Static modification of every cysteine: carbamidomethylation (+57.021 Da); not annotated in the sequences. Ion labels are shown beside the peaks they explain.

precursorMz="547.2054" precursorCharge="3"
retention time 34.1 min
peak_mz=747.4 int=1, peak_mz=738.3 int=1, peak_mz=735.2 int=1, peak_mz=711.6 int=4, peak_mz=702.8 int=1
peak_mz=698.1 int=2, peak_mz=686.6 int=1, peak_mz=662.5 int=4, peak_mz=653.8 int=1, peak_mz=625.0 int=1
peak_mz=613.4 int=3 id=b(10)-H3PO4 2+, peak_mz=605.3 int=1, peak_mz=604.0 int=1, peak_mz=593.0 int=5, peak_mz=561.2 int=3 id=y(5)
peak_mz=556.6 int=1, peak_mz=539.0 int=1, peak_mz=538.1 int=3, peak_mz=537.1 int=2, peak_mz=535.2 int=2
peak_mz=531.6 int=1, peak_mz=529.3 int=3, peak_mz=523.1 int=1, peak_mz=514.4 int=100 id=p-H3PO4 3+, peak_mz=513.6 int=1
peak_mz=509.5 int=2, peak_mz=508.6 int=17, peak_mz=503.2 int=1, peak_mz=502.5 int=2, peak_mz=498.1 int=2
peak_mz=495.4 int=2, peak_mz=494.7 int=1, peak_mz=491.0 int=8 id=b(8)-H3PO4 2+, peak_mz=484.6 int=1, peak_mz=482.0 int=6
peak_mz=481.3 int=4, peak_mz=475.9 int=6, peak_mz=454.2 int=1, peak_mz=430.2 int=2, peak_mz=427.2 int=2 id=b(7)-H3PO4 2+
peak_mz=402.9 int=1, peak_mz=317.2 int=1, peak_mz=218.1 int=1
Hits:
1. DRS(ph)DS(ph)DDQMLVAK | confident
Chemical formula: C58H100N18O31P2S
Theoretical neutral mass: 1638.5998 Da
Share of listed intensity explained: 56%
Bond coverage: 1 of 12
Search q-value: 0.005
Measured neutral mass: 1638.594 Da

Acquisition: The sample under study is from Mus musculus. Tissue protein extracts separated by SDS-PAGE (65 µg), gel slices digested in-gel with trypsin; phosphopeptides enriched by SCX fractionation and IMAC; LC-MS/MS on LTQ-Velos-Orbitrap. Conditions of this sample: run type: fraction series; material: testis; extract: phosphopeptides, SCX-IMAC enrichment; fraction: 5. Digestion: trypsin. The fragments were produced by CID. Low-resolution MS/MS; allow 0.5 m/z on fragment masses.